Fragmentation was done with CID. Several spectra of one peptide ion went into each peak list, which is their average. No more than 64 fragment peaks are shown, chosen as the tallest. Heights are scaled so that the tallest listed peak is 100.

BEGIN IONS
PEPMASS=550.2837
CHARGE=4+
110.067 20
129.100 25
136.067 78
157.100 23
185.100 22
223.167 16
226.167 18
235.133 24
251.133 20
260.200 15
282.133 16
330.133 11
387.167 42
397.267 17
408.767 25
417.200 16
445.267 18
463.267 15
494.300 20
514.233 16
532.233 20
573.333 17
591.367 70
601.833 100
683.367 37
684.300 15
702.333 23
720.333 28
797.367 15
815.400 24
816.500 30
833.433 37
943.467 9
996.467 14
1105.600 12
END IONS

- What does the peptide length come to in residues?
  The peptide has 20 residues.

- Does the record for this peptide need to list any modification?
  No modification to report.

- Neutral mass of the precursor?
  2197.106 Da [(m/z − 1.00728) × 4].

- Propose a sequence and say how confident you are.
  1) SPPSYSTLYPSSDPKPPHLK	very strong, 99%

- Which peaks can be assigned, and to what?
  y1-H2O (129.100) | a2 (157.100) | b2 (185.100) | y2 (260.200) | y3 (397.267) | y7++ (408.767) | y4 (494.300) | b5-H2O (514.233) | b5 (532.233) | y5 (591.367) | y11++ (601.833) | y12++ (683.367) | b7-H2O (702.333) | b7 (720.333) | b8-H2O (815.400) | y7 (816.500) | b8 (833.433) | b9 (996.467) | y10 (1105.600)

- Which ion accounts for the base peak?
  Ion: y11++. m/z: 601.833. Corresponds to the last 11 residues (PSSDPKPPHLK), charge 2+.